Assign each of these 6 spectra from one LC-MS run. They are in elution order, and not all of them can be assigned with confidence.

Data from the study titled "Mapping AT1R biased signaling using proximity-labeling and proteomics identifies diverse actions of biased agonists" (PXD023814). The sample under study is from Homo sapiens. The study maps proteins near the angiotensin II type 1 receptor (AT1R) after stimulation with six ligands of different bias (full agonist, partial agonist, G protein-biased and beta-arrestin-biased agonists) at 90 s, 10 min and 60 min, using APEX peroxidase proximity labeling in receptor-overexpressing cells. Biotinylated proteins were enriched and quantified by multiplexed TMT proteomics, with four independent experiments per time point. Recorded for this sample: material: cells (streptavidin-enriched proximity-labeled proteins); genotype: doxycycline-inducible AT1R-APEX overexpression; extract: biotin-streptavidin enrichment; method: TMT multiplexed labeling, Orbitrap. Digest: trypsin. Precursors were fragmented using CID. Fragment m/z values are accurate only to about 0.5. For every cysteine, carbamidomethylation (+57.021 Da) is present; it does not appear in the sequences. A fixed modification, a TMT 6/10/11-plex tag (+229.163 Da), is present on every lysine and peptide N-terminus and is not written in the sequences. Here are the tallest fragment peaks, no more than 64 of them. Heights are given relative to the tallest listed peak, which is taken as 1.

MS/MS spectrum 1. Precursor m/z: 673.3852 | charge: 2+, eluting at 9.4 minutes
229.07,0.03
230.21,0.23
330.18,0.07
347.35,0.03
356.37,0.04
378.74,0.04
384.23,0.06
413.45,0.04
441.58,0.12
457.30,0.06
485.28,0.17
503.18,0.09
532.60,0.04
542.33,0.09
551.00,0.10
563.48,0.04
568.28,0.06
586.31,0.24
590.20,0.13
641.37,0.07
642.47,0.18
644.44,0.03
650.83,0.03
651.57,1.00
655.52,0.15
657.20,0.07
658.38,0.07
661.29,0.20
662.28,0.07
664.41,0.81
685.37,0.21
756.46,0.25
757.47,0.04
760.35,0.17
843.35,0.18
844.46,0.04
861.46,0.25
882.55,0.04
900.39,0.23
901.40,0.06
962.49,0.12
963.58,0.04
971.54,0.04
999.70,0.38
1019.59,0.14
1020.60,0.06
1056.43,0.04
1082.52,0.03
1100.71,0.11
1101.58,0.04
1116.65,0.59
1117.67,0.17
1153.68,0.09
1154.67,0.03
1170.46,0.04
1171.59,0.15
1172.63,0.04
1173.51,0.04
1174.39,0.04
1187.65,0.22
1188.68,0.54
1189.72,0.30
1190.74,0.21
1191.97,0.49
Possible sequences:
1. PGTTVASGVTAR (firm)
Precursor mass error: -0.4 ppm
Explained intensity: 48%
Cleavages seen: 11 of 11
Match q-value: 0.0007
Protein: TBC1 domain family member 10B (TBC1D10B, Q4KMP7)
Species: Homo sapiens
Identified fragments: {"y_2-NH3": 229.07, "y_3-NH3": 330.18, "b_2": 384.23, "a_3": 457.30, "b_3": 485.28, "y_5": 503.18, "b_4-H2O": 568.28, "b_4": 586.31, "y_6": 590.20, "y_7": 661.29, "y_7 isotope": 662.28, "parent-H2O^2+": 664.41, "b_5": 685.37, "b_6": 756.46, "b_6 isotope": 757.47, "y_8": 760.35, "b_7": 843.35, "y_9": 861.46, "b_8-H2O": 882.55, "b_8": 900.39, "b_8 isotope": 901.40, "y_10": 962.49, "y_10 isotope": 963.58, "a_9": 971.54, "b_9": 999.70, "y_11": 1019.59, "y_11 isotope": 1020.60, "b_10-H2O": 1082.52, "b_10": 1100.71, "b_10 isotope": 1101.58, "b_11-H2O": 1153.68, "b_11-H2O isotope": 1154.67, "b_11": 1171.59, "b_11 isotope": 1172.63}

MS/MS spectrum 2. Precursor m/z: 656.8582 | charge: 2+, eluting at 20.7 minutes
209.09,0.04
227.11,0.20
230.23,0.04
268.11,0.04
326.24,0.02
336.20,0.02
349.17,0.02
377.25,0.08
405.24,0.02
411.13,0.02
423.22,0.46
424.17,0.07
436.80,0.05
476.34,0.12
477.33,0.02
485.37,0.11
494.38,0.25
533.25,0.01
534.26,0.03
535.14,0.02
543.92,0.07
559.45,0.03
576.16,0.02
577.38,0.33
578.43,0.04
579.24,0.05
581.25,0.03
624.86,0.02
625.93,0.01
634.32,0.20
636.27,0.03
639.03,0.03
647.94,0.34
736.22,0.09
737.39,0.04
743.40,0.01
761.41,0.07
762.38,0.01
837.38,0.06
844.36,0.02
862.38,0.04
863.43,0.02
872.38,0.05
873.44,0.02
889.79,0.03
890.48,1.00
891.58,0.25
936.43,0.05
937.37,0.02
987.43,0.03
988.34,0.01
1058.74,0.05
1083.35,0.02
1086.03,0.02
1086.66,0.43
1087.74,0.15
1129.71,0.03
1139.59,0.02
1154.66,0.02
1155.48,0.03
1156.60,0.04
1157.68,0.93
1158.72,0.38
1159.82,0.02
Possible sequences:
1. FVTPSEPVAH (firm)
Precursor mass error: -0.6 ppm
Explained intensity: 80%
Cleavages seen: 8 of 9
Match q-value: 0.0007
Protein: Insulin receptor substrate 4 (IRS4, O14654)
Species: Homo sapiens
Termini: one end was not made by the enzyme
Identified fragments: {"y_2-H2O": 209.09, "y_2": 227.11, "b_1": 377.25, "y_4-H2O": 405.24, "y_4": 423.22, "y_4 isotope": 424.17, "b_2": 476.34, "b_2 isotope": 477.33, "y_5-H2O": 534.26, "y_5-H2O isotope": 535.14, "b_3-H2O": 559.45, "b_3": 577.38, "b_3 isotope": 578.43, "parent-H2O^2+": 647.94, "y_7": 736.22, "y_7 isotope": 737.39, "b_5-H2O": 743.40, "b_5": 761.41, "b_5 isotope": 762.38, "y_8": 837.38, "b_6-H2O": 872.38, "b_6-H2O isotope": 873.44, "b_6": 890.48, "b_6 isotope": 891.58, "y_9": 936.43, "y_9 isotope": 937.37, "b_7": 987.43, "b_7 isotope": 988.34, "b_8": 1086.66, "b_8 isotope": 1087.74, "a_9": 1129.71, "b_9-H2O": 1139.59, "b_9": 1157.68, "b_9 isotope": 1158.72}

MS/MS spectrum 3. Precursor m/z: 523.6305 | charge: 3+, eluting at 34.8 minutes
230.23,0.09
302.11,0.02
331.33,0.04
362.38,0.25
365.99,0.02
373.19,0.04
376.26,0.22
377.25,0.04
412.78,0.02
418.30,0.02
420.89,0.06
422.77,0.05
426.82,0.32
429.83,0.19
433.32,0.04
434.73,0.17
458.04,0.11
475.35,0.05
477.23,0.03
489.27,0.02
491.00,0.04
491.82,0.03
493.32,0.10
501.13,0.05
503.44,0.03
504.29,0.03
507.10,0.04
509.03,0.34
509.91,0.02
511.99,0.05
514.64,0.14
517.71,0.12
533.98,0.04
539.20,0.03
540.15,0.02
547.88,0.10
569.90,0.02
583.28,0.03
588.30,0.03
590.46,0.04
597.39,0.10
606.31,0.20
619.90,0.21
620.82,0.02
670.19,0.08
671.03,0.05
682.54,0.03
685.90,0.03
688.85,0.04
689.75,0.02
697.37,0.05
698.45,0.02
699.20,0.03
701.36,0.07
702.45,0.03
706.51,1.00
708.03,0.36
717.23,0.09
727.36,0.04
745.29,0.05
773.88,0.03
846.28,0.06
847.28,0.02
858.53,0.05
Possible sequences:
1. TPCEEILVK and a sodium ion in place of a proton (+21.982 Da), position not fixed by the fragments (good)
Protein: Filamin-A (FLNA, P21333)
Species: Homo sapiens
Identified fragments: {"y_1": 376.26, "y_1 isotope": 377.25, "y_5^2+": 426.82, "b_5^2+": 434.73, "y_2": 475.35, "parent-H2O^3+": 517.71, "b_7^2+": 547.88, "b_8^2+": 597.39, "y_8^2+": 619.90, "y_4": 701.36, "y_4 isotope": 702.45, "b_4": 717.23}

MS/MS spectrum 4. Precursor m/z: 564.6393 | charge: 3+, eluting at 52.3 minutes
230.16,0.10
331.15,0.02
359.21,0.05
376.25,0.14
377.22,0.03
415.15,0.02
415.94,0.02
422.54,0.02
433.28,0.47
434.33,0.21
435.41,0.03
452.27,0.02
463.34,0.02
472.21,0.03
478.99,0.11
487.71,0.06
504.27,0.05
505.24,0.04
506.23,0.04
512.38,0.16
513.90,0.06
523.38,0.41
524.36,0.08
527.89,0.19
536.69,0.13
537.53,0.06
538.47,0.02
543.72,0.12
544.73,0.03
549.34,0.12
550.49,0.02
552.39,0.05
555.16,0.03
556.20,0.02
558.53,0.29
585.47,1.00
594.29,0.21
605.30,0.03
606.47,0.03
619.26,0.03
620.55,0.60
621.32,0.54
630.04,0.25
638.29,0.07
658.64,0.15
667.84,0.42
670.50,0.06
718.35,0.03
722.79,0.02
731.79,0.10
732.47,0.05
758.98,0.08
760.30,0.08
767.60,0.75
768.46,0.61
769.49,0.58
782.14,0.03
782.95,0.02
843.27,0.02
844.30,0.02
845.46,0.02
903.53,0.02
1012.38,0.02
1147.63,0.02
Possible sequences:
1. EFLVAGGEDFK + a sodium ion in place of a proton (+21.982 Da) (site open) (good)
Protein: Serine-threonine kinase receptor-associated protein (STRAP, Q9Y3F4)
Species: Homo sapiens
Identified fragments: {"y_1": 376.25, "y_1 isotope": 377.22, "y_7-H2O^2+": 478.99, "y_7^2+": 487.71, "y_2": 523.38, "y_2 isotope": 524.36, "b_8^2+": 527.89, "b_9^2+": 585.47, "y_9^2+": 594.29, "b_3": 619.26, "y_3": 638.29, "y_10-H2O^2+ or b_10^2+": 658.64, "y_10^2+": 667.84, "b_4": 718.35}

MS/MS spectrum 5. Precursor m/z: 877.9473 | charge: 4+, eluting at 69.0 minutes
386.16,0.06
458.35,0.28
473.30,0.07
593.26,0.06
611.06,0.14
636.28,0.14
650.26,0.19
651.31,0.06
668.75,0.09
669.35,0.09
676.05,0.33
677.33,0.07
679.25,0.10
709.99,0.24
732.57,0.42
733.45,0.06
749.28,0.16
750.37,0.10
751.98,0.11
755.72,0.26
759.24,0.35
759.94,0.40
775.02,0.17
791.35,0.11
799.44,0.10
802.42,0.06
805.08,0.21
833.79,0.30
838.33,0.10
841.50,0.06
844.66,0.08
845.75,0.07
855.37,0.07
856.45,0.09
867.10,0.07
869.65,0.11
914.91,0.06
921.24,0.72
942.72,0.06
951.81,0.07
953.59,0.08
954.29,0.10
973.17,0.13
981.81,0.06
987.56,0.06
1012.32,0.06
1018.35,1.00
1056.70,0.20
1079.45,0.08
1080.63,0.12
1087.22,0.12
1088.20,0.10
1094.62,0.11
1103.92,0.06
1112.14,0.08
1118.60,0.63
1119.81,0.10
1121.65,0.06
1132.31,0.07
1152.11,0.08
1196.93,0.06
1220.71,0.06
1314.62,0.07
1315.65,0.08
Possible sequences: no confident match

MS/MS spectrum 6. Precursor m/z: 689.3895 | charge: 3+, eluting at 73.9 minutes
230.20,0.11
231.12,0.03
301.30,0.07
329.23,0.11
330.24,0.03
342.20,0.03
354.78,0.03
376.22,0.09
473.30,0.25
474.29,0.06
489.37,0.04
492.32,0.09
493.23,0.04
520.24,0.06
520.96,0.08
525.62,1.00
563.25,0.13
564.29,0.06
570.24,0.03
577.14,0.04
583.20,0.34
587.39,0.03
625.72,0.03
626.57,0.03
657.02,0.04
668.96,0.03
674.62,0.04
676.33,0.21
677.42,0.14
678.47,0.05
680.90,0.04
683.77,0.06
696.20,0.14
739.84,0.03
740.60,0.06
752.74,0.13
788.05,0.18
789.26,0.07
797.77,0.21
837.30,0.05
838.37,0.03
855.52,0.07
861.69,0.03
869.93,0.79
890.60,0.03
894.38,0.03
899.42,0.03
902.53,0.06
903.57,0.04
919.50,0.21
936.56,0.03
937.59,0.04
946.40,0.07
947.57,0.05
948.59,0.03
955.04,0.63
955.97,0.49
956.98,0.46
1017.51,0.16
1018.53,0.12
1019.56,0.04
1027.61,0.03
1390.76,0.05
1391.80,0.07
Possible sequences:
1. VYALPEDLVEVNPK and a sodium ion in place of a proton (+21.982 Da), position not fixed by the fragments (good)
Protein: Plastin-2 (LCP1, P13796)
Species: Homo sapiens
Identified fragments: {"a_1": 301.30, "b_1": 329.23, "y_1": 376.22, "y_2": 473.30, "b_2": 492.32, "b_2 isotope": 493.23, "y_7^2+": 525.62, "b_3": 563.25, "b_3 isotope": 564.29, "y_8^2+": 583.20, "y_3": 587.39, "b_4": 676.33, "y_10^2+": 696.20, "b_11^2+": 740.60, "y_11^2+": 752.74, "y_12^2+": 788.05, "b_12^2+": 797.77, "y_13^2+": 869.93, "b_6": 902.53, "b_6 isotope": 903.57, "y_6-NH3": 919.50, "y_6": 936.56, "b_7": 1017.51, "b_7 isotope": 1018.53, "y_10": 1390.76}